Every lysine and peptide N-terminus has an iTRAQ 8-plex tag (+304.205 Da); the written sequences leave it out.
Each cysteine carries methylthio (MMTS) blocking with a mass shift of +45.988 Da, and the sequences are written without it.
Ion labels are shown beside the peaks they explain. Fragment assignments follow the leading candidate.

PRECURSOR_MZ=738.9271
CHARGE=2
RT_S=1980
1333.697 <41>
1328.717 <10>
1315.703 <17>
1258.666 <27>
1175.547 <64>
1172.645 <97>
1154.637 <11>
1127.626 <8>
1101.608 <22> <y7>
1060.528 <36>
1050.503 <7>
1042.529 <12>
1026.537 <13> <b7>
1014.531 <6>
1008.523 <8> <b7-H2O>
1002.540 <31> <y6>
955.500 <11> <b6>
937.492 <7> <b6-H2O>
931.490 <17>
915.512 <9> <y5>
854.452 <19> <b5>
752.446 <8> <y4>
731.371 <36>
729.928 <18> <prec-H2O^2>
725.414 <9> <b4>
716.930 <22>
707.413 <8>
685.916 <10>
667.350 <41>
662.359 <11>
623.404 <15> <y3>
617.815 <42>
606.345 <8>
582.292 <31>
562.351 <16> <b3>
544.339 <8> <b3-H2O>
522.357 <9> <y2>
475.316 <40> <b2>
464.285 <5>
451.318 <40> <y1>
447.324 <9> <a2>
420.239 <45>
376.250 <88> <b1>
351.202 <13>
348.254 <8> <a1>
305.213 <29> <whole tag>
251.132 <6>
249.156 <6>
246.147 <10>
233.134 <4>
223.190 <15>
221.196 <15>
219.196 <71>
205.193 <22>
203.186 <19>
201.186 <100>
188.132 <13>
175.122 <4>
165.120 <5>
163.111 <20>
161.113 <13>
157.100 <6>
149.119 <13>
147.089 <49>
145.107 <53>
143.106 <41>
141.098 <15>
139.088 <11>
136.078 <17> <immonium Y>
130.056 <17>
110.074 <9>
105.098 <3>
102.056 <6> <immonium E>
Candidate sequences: {"AVSYETAK": "99%"}
PTMs: only the fixed ones | Molecular formula: C52[13C]14H109N15[15N]2O20 | Calculated mass: 1475.8445 Da | Precursor error: -3.3 ppm | Share of listed intensity explained: 27% | Bonds covered: 7 of 7 | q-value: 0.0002

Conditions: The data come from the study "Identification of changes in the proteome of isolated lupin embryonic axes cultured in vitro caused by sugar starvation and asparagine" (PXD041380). Organisms in this study: Lupinus albus and Lupinus mutabilis. The sample: material: embryonic axes; time: 96 h in vitro culture; medium: Heller medium. Digestion enzyme: trypsin. Analysis was carried out on Q Exactive.